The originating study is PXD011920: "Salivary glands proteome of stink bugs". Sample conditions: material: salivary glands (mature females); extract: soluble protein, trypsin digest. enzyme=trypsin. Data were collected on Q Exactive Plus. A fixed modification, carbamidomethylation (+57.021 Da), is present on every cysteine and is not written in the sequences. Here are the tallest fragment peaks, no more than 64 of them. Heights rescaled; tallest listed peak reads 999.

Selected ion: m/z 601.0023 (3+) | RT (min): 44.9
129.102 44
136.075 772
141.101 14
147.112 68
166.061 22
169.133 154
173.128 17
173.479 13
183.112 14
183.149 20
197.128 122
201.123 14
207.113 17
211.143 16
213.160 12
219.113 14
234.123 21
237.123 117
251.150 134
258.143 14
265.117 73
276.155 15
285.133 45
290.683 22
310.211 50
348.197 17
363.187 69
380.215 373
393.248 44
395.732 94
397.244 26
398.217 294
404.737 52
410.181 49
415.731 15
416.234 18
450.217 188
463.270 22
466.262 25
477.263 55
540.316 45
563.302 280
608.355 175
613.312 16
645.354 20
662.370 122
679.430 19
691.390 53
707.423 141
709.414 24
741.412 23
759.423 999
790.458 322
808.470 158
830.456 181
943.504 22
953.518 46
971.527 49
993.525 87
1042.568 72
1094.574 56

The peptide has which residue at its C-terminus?
Residue: lysine (K).

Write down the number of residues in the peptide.
It contains 16 residues.

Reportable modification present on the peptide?
No, none to report.

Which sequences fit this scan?
IHFPLVTYAPVISSEK [99%]

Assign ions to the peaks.
129.102 (y1-H2O); 136.075 (immonium Y); 147.112 (y1); 169.133 (int(PV-CO)); 173.128 (int(VT-CO)); 183.112 (int(VT-H2O)); 183.149 (int(PL-CO)); 197.128 (int(PV)); 201.123 (int(VT)); 211.143 (int(PL)); 213.160 (int(LV)); 237.123 (int(TY-CO)); 251.150 (b2); 258.143 (y2-H2O); 265.117 (int(TY)); 276.155 (y2); 285.133 (int(HF)); 310.211 (int(PLV)); 363.187 (y3); 380.215 (y7(2+)); 395.732 (b7-H2O(2+)); 397.244 (int(PVIS)); 398.217 (b3); 404.737 (b7(2+)); 415.731 (y8(2+)); 450.217 (y4); 477.263 (b4-H2O); 563.302 (y5); 608.355 (b5); 645.354 (int(PLVTYA)); 662.370 (y6); 679.430 (a6); 707.423 (b6); 741.412 (y7-H2O); 759.423 (y7); 790.458 (b7-H2O); 808.470 (b7); 830.456 (y8); 953.518 (b8-H2O); 971.527 (b8); 993.525 (y9); 1042.568 (b9); 1094.574 (y10)

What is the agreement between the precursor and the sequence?
Against the calculated m/z of 601.0013, the error is +1.6 ppm.

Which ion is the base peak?
That peak, m/z 759.423, is y7: the last 7 residues (PVISSEK), charge 1+.